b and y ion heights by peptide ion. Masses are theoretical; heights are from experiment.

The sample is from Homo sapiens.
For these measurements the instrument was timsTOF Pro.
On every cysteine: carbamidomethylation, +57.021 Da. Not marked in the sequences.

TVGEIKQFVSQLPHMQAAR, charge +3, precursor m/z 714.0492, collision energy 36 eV
357.179 65 y6^2+
405.706 74 y7^2+
462.248 44 y8^2+
500.271 44 b5
576.292 50 y5
628.366 46 b6
692.861 100 y12^2+
713.351 46 y6
714.398 92 b13^2+
756.425 32 b7
756.891 67 y13^2+
810.404 26 y7
820.938 63 y14^2+
877.480 71 y15^2+
903.493 63 b8
923.488 41 y8
970.512 41 y17^2+
1002.562 50 b9
1138.579 57 y10
1384.715 35 y12
1512.774 20 y13

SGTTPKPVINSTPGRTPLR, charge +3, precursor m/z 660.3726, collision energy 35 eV
347.156 52 b4
385.256 62 y3
572.304 95 b6
655.881 68 y12^2+
669.357 58 b7
704.407 100 y13^2+
768.454 98 y14^2+
796.479 26 y7
816.981 67 y15^2+
846.457 41 b17^2+
867.505 60 y16^2+
995.552 76 b10

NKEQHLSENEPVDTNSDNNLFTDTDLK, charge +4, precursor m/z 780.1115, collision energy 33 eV
375.224 36 y3
476.271 48 y4
590.796 70 y10^2+
591.298 49 y5
605.278 55 b10^2+
637.305 31 b5
653.805 54 b11^2+
691.825 58 y12^2+
692.346 100 y6
703.339 51 b12^2+
750.389 60 b6
760.852 63 b13^2+
811.376 66 b14^2+
839.415 29 y7
911.914 56 b16^2+
952.499 32 y8
1026.449 31 b18^2+
1066.542 29 y9
1083.470 46 b19^2+
1140.012 41 b20^2+
1209.549 52 b10

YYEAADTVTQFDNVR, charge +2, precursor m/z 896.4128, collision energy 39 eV
327.134 65 b2
456.177 45 b3
503.257 45 y4
527.214 42 b4
598.251 100 b5
650.326 55 y5
713.278 45 b6
778.384 58 y6
814.325 27 b7
879.432 39 y7
913.394 48 b8
978.500 45 y8
1079.548 38 y9
1194.575 73 y10
1265.612 77 y11
1336.649 35 y12
1465.692 46 y13

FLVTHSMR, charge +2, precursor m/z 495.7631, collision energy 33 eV
261.160 100 b2
306.159 96 y2
393.191 69 y3
730.366 42 y6
843.451 67 y7

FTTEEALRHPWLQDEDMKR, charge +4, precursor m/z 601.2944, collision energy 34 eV
434.254 86 y3
549.281 93 y4
678.324 75 y5
684.838 100 b11^2+
793.351 90 y6
921.409 89 y7
948.479 60 b8
962.478 93 y15^2+
1027.000 95 y16^2+
1085.537 94 b9

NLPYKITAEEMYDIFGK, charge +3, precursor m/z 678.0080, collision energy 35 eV
228.134 58 b2
351.203 41 y3
437.212 54 y7^2+
464.287 56 y4
579.314 66 y5
580.303 73 b10^2+
729.429 33 b6
742.377 27 y6
772.887 100 y13^2+
854.419 46 y14^2+
873.417 49 y7
901.514 63 b8
902.945 95 y15^2+
1002.460 36 y8
1131.503 43 y9
1159.599 25 b10
1202.540 50 y10
1303.588 30 y11

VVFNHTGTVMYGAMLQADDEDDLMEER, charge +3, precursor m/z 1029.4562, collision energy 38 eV
433.204 54 y3
543.774 100 b10^2+
564.245 40 y4
653.816 72 b12^2+
669.262 57 y11^2+
689.335 71 b13^2+
733.291 39 y12^2+
754.855 82 b14^2+
755.383 20 b7
789.833 57 y13^2+
792.356 43 y6
811.397 96 b15^2+
875.426 88 b16^2+
907.383 70 y7
910.945 32 b17^2+
919.383 78 y16^2+
1151.452 29 y9
1337.516 8 y11
1377.662 30 b13
1465.575 24 y12

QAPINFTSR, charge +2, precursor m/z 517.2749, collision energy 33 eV
262.151 32 y2
297.156 8 b3
363.199 40 y3
510.267 48 y4
624.310 100 y5
737.394 59 y6
772.399 12 b7
834.447 86 y7
905.484 31 y8